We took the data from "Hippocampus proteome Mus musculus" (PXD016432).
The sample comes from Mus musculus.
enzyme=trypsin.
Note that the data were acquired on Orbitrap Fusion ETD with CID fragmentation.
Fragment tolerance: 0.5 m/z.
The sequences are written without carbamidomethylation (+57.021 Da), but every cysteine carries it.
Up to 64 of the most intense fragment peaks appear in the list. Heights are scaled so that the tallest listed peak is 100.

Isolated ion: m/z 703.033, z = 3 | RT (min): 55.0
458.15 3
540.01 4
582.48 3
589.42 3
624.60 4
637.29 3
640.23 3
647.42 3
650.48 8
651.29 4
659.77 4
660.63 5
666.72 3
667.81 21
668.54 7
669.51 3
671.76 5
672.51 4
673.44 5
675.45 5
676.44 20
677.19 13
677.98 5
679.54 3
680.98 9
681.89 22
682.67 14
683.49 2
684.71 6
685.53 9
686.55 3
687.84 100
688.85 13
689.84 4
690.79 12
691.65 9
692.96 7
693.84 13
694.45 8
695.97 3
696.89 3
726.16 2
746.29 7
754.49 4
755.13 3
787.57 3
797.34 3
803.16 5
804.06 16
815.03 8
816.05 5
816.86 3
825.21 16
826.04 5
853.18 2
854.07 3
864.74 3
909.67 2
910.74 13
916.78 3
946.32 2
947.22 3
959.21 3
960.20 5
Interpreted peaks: none made
ID: unassigned
Neutral mass: 2106.077 Da